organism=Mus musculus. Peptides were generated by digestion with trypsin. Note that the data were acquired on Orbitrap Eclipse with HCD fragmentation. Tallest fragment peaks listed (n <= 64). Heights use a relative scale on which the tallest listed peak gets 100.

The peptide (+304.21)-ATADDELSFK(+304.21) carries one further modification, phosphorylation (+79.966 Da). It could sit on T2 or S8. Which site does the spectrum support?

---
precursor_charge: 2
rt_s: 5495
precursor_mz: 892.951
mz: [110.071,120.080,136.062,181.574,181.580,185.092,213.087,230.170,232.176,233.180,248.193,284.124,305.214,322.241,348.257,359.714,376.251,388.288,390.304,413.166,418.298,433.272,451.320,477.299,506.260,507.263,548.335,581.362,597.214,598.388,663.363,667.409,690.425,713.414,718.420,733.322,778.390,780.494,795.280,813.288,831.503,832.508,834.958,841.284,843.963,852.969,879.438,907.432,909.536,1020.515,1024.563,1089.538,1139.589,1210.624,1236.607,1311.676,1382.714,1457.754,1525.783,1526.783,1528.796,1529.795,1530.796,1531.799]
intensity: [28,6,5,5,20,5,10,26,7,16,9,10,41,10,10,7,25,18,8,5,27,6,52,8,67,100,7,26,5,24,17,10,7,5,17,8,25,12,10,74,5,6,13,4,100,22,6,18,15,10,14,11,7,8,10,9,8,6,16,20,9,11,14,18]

Answer: S8 ((+304.21)-ATADDELS(+79.97)FK(+304.21)). The signal assigned to b4 at 663.363, b5 at 778.390 and b6 at 907.432 is compatible with S8 and not with T2.

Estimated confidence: very high
Matched peaks:
120.08: imm F
305.21: cleaved tag
348.26: a1
376.25: b1
451.32: y1
477.30: b2
548.34: b3
581.36: y2-17
598.39: y2
663.36: b4
667.41: y3-98
778.39: b5
780.49: y4-98
843.96: precursor-98^2
879.44: a6
907.43: b6
909.54: y5-98
1020.52: b7
1024.56: y6-98
1089.54: b8-98
1139.59: y7-98
1210.62: y8-98
1236.61: b9-98
1311.68: y9-98